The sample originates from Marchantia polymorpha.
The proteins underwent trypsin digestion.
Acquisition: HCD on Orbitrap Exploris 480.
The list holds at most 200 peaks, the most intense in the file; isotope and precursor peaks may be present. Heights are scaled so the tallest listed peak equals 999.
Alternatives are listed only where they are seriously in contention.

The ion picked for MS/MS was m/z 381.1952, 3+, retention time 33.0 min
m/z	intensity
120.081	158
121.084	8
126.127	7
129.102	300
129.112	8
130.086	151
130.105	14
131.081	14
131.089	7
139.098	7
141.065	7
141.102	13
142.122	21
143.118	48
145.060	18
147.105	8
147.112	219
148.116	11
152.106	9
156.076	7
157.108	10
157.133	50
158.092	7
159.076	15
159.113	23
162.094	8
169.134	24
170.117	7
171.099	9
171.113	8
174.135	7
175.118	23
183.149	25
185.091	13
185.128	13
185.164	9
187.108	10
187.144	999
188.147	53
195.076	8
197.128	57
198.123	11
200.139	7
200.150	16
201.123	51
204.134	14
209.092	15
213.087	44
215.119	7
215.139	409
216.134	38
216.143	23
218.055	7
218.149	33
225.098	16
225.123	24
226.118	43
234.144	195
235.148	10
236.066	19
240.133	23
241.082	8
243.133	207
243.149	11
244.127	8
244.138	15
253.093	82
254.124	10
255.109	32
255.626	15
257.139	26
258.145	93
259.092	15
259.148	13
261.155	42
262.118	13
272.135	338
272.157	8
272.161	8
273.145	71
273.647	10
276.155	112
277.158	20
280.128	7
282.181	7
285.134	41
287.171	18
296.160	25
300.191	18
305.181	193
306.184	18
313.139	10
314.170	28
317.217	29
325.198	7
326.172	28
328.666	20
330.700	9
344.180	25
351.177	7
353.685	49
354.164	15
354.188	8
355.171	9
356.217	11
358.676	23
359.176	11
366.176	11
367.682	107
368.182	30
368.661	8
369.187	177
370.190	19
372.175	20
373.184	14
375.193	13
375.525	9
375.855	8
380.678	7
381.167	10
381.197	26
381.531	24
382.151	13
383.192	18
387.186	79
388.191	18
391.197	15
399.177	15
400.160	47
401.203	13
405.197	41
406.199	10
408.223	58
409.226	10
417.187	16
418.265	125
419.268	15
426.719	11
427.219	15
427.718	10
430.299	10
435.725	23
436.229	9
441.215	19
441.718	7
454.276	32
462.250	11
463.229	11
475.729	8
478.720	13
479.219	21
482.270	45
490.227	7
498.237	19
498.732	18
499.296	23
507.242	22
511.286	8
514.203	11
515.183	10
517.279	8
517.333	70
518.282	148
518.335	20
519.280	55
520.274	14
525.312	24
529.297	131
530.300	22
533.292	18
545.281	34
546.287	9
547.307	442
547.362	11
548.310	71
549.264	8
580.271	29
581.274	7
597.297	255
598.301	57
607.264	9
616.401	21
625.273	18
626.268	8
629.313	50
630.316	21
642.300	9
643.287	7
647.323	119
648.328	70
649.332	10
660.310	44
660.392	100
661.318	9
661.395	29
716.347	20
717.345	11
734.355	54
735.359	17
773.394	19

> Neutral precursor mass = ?
1140.564 Da. Working: subtract the proton mass 1.00728 from the m/z, then multiply by 3.

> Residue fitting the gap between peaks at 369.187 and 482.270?
A difference of 113.083 is observed; it matches leucine or isoleucine (L/I), residue mass 113.084.

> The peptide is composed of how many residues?
9 amino acid residues.

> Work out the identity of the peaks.
  120.08 immonium F
  121.08 immonium F M+1
  129.10 y1-H2O
  129.11 a1
  130.09 y1-NH3
  130.11 y1-H2O M+1
  131.08 y2++
  131.09 y1-NH3 M+1
  147.11 y1
  148.12 y1 M+1
  244.13 y2-NH3
  254.12 b2-H2O
  255.11 b2-NH3
  261.16 y2
  272.14 b2
  273.15 y4++
  273.65 y4++ M+1
  326.17 internal-DPL
  351.18 b3-H2O
  358.68 b6-H2O++
  359.18 b6-H2O++ M+1
  366.18 internal-LDH
  367.68 b6++
  368.18 b6++ M+1
  369.19 b3
  370.19 b3 M+1
  375.19 parent-H2O+++
  375.53 parent-H2O+++ M+1
  375.86 parent-H2O+++ M+2
  381.20 parent+++
  381.53 parent+++ M+1
  391.20 y3-NH3
  399.18 internal-HFN
  400.16 internal-DHF
  408.22 y3
  409.23 y3 M+1
  426.72 y7-H2O++
  435.73 y7++
  436.23 y7++ M+1
  441.22 b7++
  441.72 b7++ M+1
  454.28 a4
  463.23 internal-PLDH
  482.27 b4
  498.24 b8++
  514.20 internal-DHFN
  545.28 y4
  546.29 y4 M+1
  580.27 b5-NH3
  581.27 b5-NH3 M+1
  597.30 b5
  598.30 b5 M+1
  642.30 y5-H2O
  643.29 y5-NH3
  660.31 y5
  661.32 y5 M+1
  716.35 b6-H2O
  717.35 b6-H2O M+1
  734.36 b6
  735.36 b6 M+1
  773.39 y6

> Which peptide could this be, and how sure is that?
- RDPLDHFNK (0.99)

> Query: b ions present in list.
b2, b3, b4, b5, b6, b7 and b8.